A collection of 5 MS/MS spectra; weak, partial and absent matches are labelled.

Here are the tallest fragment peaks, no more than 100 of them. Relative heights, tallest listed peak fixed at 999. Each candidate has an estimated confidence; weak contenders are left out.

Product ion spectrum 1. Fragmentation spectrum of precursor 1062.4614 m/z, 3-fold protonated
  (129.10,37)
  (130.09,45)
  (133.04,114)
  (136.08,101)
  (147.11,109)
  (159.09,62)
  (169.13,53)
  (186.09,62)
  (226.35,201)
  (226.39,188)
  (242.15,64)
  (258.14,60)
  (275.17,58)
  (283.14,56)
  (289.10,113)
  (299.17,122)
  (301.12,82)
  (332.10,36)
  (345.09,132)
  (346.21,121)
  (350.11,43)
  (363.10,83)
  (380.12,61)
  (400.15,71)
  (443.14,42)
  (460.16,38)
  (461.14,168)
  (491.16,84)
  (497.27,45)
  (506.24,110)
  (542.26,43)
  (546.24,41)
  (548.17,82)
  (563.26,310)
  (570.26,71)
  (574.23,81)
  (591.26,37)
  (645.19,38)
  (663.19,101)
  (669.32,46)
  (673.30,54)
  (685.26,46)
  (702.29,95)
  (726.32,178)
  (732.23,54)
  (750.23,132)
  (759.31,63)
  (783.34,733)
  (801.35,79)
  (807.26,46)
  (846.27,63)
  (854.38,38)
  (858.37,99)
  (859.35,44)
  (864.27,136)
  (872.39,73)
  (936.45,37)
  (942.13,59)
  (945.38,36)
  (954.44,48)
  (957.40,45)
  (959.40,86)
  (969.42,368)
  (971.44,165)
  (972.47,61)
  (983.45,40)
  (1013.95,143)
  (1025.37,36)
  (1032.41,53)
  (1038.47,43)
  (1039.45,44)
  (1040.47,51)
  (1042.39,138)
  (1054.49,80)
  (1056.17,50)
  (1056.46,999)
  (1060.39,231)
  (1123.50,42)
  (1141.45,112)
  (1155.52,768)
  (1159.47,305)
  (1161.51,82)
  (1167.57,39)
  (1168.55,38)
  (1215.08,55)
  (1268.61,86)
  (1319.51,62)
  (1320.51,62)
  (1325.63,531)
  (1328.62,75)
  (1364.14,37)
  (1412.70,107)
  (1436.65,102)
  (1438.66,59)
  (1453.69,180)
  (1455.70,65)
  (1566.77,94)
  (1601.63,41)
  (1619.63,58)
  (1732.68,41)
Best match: DSC(+57.02)QGDSGGPVVC(+57.02)N(+0.98)GQLQGIVSWGYGC(+57.02)AQK
Est. probability: 90%
Could also be: DSC(+57.02)QGDSGGPVVC(+57.02)NGQ(+0.98)LQGIVSWGYGC(+57.02)AQK - 10%
These differ only in where the modification sits.
Chemical formula: C131H201N39O48S3
Error: -0.8 ppm
Backbone bonds with an ion: 24 of 29
Fragment assignments (best match): 129.10 y1-H2O, 130.09 y1-NH3, 133.04 imm C(cam), 136.08 imm Y, 147.11 y1, 159.09 imm W, 186.09 internal QG, 242.15 internal QL, 258.14 y2-NH3, 275.17 y2, 289.10 internal C(+57.02)Q, 299.17 internal GQL, 301.12 internal QGD, 345.09 b3-H2O, 346.21 y3, 363.10 b3, 461.14 internal C(+57.02)QGD, 491.16 b4, 506.24 y4, 546.24 y5-NH3, 548.17 b5, 563.26 y5, 645.19 b6-H2O, 663.19 b6, 726.32 y6, 732.23 b7-H2O, 750.23 b7, 783.34 y7, 807.26 b8, 846.27 b9-H2O, 864.27 b9, 969.42 y8, 1013.95 y18(2+), 1032.41 a11, 1042.39 b11-H2O, 1054.49 y19-H2O(2+), 1056.46 y9, 1060.39 b11, 1141.45 b12-H2O, 1155.52 y10, 1159.47 b12, 1268.61 y11, 1319.51 b13, 1320.51 b13 M+1, 1325.63 y12, 1436.65 y13-NH3, 1453.69 y13, 1566.77 y14, 1732.68 b17

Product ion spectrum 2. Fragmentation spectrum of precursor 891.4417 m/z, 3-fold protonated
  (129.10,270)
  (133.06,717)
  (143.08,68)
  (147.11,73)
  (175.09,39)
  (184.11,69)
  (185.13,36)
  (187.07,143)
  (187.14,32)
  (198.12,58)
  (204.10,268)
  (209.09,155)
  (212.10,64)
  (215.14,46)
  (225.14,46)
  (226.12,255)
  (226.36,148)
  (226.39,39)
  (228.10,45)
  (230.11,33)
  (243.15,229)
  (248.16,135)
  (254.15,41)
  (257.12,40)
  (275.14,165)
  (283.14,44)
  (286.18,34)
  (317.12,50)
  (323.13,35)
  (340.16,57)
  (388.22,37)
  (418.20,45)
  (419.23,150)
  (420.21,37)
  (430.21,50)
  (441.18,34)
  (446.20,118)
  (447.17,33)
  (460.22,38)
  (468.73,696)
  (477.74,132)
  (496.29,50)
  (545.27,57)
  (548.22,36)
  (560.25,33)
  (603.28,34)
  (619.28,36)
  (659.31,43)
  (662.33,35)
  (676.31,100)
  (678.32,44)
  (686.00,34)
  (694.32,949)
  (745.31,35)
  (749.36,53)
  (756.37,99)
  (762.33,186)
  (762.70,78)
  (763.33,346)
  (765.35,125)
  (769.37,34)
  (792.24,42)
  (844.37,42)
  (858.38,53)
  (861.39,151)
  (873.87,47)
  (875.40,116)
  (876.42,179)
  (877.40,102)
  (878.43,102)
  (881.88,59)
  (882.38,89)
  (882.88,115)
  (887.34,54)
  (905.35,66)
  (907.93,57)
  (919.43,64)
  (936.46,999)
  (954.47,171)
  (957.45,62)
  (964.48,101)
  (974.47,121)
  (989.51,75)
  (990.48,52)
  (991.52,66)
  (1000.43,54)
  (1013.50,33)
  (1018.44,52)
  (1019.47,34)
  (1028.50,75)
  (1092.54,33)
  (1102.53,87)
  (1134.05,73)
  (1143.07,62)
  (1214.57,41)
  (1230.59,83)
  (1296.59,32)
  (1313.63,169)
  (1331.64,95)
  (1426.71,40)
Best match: NKPGVYTKVC(+47.98)NYVNWIQQTIAAN
Est. probability: 35%
Fragment assignments: 133.06 y1, 187.07 y2-NH3, 204.10 y2, 225.14 b2-H2O, 226.12 b2-NH3, 243.15 b2, 254.15 internal PGV, 257.12 y3-H2O, 275.14 y3, 286.18 internal TIA, 388.22 y4, 496.29 b5, 749.36 b13-NH3(2+), 907.93 b15(2+), 964.48 b16(2+), 1028.50 b17(2+), 1092.54 b18(2+), 1134.05 b19-H2O(2+), 1143.07 b19(2+)

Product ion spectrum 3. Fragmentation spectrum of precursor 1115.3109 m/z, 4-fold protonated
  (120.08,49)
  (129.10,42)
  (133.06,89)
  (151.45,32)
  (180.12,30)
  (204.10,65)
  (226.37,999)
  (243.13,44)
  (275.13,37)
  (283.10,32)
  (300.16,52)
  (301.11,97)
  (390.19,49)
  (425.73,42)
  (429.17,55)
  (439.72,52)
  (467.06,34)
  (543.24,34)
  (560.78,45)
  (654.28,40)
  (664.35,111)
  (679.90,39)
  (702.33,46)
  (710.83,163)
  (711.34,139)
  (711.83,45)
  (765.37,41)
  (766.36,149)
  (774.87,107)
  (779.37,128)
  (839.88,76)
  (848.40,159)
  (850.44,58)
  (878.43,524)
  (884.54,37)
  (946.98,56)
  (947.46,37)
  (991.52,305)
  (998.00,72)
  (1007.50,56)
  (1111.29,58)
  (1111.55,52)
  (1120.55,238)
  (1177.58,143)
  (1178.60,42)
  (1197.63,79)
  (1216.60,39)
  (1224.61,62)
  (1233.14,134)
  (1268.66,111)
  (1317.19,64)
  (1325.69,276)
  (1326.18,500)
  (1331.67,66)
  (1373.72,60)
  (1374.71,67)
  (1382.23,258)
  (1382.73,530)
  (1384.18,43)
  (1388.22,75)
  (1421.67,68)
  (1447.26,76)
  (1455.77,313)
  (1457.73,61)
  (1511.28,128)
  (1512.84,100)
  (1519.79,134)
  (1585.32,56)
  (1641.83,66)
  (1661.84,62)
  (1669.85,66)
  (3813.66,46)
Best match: LGEHNIDVLEGNEQFINAAKIITHPN(-17.03)FNGNTLDNDIMLIK
Est. probability: 10%
Could also be: LGEHNIDVLEGNEQFINAAKIITHPNFN(-17.03)GNTLDNDIMLIK - 10%; LGEHNIDVLEGNEQFINAAKIITHPNFNGN(-17.03)TLDNDIMLIK - 10%; LGEHNIDVLEGNEQFINAAKIITHPNFNGNTLDN(-17.03)DIMLIK - 10%
These differ only in where the modification sits.
Fragment assignments (best match): 120.08 imm F, 129.10 y1-H2O, 243.13 internal LE, 283.10 internal EGN-H2O, 300.16 b3, 301.11 internal EGN, 390.19 b7(2+), 429.17 internal GNEQ, 439.72 b8(2+), 560.78 b10(2+), 664.35 b6, 702.33 b13-NH3(2+), 710.83 b13(2+), 766.36 b14-NH3(2+), 774.87 b14(2+), 779.37 b7, 839.88 b15-NH3(2+), 848.40 b15(2+), 850.44 a8, 878.43 b8, 991.52 b9, 1120.55 b10, 1177.58 b11, 1197.63 y21(2+), 1224.61 y22-NH3(2+), 1233.14 y22(2+), 1268.66 y23(2+), 1317.19 y24-NH3(2+), 1325.69 y24(2+), 1373.72 y25-NH3(2+), 1382.23 y25(2+), 1382.73 y25(2+) M+1, 1447.26 y26-NH3(2+), 1455.77 y26(2+), 1511.28 y27-NH3(2+), 1519.79 y27(2+), 1585.32 b29(2+), 1669.85 y30(2+)

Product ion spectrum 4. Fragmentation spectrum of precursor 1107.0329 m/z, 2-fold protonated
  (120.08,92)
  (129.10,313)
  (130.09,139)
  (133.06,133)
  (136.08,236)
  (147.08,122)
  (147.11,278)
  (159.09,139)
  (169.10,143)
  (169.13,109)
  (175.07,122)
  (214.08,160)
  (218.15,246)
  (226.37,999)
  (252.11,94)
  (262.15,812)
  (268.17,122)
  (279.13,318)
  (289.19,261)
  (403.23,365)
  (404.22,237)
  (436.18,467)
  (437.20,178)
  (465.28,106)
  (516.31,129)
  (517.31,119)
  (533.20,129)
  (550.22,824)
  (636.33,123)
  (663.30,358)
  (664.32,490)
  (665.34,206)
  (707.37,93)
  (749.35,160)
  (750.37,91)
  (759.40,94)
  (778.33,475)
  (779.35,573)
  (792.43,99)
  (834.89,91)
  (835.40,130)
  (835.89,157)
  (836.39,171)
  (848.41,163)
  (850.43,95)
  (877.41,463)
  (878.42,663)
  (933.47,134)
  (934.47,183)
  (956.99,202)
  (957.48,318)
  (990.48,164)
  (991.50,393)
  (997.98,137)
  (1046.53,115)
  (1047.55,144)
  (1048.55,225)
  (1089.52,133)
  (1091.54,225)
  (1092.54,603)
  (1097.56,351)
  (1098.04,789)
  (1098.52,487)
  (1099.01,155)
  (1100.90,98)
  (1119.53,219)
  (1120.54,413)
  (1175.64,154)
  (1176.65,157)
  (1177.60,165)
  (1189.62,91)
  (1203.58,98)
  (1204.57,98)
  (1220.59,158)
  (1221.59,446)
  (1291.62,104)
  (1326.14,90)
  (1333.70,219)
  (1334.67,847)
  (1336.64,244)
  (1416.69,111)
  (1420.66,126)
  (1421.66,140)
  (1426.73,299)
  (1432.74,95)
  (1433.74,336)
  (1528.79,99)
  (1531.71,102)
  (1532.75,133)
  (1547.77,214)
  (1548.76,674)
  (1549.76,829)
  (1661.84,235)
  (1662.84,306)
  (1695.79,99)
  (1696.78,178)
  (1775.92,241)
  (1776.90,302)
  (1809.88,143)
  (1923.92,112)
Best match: LGEHN(+0.98)IDVLEGNEQFIN(+0.98)AAK
Est. probability: 40%
Could also be: LGEHNIDVLEGNEQFIN(+0.98)AAK at M+1 - 30%; LGEHN(+0.98)IDVLEGNEQ(+0.98)FINAAK - 20%
Taxon: Sus scrofa
Fragment assignments (best match): 120.08 imm F, 129.10 y1-H2O, 130.09 y1-NH3, 147.11 y1, 218.15 y2, 289.19 y3, 404.22 y4, 517.31 y5, 665.34 b6, 792.43 y7, 957.48 y17(2+), 1092.54 y10, 1098.04 p-H2O(2+), 1098.52 p-NH3(2+), 1203.58 y11-H2O, 1204.57 y11-NH3, 1221.59 y11, 1334.67 y12, 1416.69 y13-NH3, 1421.66 b13, 1433.74 y13, 1531.71 b14-H2O, 1548.76 y14, 1549.76 y14 M+1, 1661.84 y15, 1662.84 y15 M+1, 1696.78 b15, 1776.90 y16, 1809.88 b16

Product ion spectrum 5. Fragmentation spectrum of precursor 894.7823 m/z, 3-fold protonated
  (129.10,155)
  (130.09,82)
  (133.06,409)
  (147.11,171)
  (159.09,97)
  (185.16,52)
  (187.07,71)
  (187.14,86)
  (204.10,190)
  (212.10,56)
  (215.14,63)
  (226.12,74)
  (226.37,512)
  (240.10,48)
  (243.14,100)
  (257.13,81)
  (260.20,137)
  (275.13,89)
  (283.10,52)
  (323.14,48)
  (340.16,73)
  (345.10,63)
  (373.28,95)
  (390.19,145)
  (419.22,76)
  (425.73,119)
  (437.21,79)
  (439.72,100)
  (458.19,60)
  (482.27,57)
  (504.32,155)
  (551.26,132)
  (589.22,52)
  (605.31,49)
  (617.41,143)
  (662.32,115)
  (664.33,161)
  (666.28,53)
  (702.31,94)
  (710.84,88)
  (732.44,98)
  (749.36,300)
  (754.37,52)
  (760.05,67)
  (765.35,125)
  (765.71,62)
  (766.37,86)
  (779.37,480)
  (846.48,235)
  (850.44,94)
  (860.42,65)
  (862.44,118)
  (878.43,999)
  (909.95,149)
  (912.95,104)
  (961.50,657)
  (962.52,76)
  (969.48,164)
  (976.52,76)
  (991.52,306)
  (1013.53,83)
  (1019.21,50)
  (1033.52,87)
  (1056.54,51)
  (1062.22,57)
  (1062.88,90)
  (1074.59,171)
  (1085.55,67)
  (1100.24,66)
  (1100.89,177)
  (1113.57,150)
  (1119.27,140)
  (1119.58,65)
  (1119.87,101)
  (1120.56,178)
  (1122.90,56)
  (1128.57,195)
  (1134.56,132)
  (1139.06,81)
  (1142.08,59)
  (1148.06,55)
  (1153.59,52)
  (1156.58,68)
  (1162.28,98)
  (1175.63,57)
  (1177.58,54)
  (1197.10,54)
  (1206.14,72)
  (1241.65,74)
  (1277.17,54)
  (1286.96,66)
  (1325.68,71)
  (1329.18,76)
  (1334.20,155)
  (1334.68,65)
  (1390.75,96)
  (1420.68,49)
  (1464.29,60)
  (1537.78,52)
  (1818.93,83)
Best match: N(+0.98)KPGVYTKVC(+57.02)NYVNWIQQTIAAN
Est. probability: 50%
Could also be: NKPGVYTKVC(+57.02)N(+0.98)YVNWIQQTIAAN - 20%; NKPGVYTKVC(+57.02)NYVN(+0.98)WIQQTIAAN - 15%
These differ only in where the modification sits.
Taxon: Sus scrofa
Fragment assignments (best match): 133.06 y1, 159.09 imm W, 187.07 y2-NH3, 204.10 y2, 226.12 b2-H2O, 257.13 y3-H2O, 275.13 y3, 754.37 b13-NH3(2+), 912.95 b15(2+), 969.48 b16(2+), 1033.52 b17(2+), 1134.56 y19-NH3(2+), 1139.06 b19-H2O(2+), 1148.06 b19(2+)

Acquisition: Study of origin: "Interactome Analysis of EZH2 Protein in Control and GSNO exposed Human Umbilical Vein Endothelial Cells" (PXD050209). This sample is of Homo sapiens origin. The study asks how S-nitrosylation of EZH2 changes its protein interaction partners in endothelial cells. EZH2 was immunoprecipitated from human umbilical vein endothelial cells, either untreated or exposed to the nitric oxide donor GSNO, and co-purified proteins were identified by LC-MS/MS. Experimental condition: strain: HUVEC; material: endothelial cell lysate; extract: EZH2 immunoprecipitate. Protease: trypsin. The spectra come from Orbitrap Exploris 240, and fragmentation was by HCD.